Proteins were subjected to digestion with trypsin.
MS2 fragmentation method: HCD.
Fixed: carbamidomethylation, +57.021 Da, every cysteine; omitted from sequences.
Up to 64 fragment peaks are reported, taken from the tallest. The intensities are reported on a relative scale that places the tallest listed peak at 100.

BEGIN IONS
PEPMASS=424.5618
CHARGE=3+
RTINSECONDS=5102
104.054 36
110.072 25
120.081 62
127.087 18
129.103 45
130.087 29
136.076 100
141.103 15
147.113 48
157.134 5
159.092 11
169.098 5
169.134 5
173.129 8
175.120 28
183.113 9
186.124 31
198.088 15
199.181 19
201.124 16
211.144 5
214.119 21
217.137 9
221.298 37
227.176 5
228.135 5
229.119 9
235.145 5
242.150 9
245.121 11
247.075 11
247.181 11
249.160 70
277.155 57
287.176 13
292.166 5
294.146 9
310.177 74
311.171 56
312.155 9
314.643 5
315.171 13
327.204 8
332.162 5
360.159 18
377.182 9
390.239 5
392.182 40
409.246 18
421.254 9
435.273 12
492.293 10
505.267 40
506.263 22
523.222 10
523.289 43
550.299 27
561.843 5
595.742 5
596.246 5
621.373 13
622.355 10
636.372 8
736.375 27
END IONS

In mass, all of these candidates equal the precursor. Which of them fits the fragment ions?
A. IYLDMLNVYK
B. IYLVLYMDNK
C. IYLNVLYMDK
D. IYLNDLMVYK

Candidate A. Number of matched b and y ions: 8 for A, 4 for B, 3 for C and 5 for D.

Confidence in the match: 0.99
Fragment ions:
136.076,Y immonium
310.177,y(2)
249.160,a(2)
277.155,b(2)
147.113,y(1)
129.103,y(1)-H2O
523.289,y(4)
505.267,b(4)
392.182,int(YLD)
104.054,M immonium
186.124,int(NV-CO)
130.087,y(1)-NH3
506.263,y(4)-NH3
214.119,int(NV)
360.159,int(LDM)
409.246,y(3)
201.124,int(LD-CO)
247.075,int(DM)
523.222,int(YLDM)
377.182,int(NVY)
229.119,int(LD)
636.372,y(5)
327.204,int(LNV)
390.239,b(3)
292.166,y(2)-H2O
228.135,int(LN)